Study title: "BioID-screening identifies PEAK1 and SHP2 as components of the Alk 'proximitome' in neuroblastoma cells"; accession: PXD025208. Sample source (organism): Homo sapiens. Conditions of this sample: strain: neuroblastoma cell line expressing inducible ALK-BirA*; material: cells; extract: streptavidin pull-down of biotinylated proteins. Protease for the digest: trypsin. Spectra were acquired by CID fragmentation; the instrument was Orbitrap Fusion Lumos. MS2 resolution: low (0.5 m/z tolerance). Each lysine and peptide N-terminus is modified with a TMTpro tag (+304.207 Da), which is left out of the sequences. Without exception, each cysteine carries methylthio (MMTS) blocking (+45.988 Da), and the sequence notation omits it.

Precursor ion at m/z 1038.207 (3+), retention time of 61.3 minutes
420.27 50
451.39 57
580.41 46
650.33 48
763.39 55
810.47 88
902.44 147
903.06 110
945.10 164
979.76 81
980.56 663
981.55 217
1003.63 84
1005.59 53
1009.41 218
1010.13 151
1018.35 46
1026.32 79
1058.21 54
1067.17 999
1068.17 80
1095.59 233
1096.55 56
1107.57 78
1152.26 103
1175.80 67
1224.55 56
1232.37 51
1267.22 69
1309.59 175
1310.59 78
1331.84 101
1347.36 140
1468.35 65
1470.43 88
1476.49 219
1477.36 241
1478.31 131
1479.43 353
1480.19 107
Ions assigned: 451.39 (y1 +K) | 580.41 (y2 +E) | 810.47 (y4 +TE) | 980.56 (y6 +GI) | 1095.59 (y7 +N(deam)) | 1224.55 (y8 +E) | 902.44 (y10^2+ +FK) | 1003.63 (y12^2+ +SD) | 1175.80 (y15^2+ +SQE) | 1232.37 (y16^2+ +L) | 1347.36 (y18^2+ +TE) | 420.27 (b1 +D) | 650.33 (b3 +TE) | 763.39 (b4 +L) | 1107.57 (b7 +SQE) | 1309.59 (b9 +SD) | 945.10 (b11^2+ +FK) | 1009.41 (b12^2+ +E) | 1067.17 (b13^2+ +N(deam)) | 1152.26 (b15^2+ +GI) | 1267.22 (b17^2+ +TE) | 1331.84 (b18^2+ +E) | 1058.21 (b13-H2O^2+) | 981.55 (y6 13C) | 1096.55 (y7 13C) | 1310.59 (b9 13C)
Plausible peptides: {"DTELSQESDFKEN(deam)GITEEK": "98%"}
Formula: C115[13C]21H217N25[15N]6O50 | Calculated monoisotopic mass: 3111.5917 Da | Share of listed intensity explained: 69% | Protein's organism: Homo sapiens | Residues the ladder does not order: T2-E3, S5-E7, S8-D9, F10-K11, G14-I15, T16-E17